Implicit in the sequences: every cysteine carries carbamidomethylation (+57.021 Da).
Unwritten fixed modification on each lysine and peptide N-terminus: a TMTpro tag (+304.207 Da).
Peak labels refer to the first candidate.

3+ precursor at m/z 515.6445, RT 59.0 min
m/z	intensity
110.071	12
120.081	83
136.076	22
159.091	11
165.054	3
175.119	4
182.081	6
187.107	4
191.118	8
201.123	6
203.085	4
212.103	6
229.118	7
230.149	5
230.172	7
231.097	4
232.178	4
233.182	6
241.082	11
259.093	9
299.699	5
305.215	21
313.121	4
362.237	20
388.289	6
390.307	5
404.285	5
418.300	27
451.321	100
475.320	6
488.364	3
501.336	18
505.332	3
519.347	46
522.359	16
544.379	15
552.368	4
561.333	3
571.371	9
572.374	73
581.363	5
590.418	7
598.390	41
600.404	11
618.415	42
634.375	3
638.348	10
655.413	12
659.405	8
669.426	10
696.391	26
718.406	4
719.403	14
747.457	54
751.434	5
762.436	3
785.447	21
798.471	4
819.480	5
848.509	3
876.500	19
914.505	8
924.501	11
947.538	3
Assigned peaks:
  120.081 F immonium
  201.123 int TV
  229.118 int VE
  231.097 int EE-CO
  241.082 int EE-H2O
  259.093 int EE
  299.699 y2++
  305.215 tag ion
  390.307 a1
  418.300 b1
  451.321 y1
  501.336 b2-H2O
  519.347 b2
  581.363 y2-NH3
  590.418 a3
  598.390 y2
  600.404 b3-H2O
  618.415 b3
  669.426 y3
  747.457 b4
  798.471 y4
  848.509 a5
  876.500 b5
  947.538 b6
Putative peptide: LTVEEAFK (confidence 99%)
Calculated monoisotopic mass: 1543.9107 Da; Share of listed intensity explained: 58%; Taxon: Homo sapiens; Measured neutral mass: 1543.912 Da; Order taken from the database: none

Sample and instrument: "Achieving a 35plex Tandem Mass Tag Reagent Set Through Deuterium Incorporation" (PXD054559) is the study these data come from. Organism: Homo sapiens. Digestion protease: trypsin. Fragmented using HCD.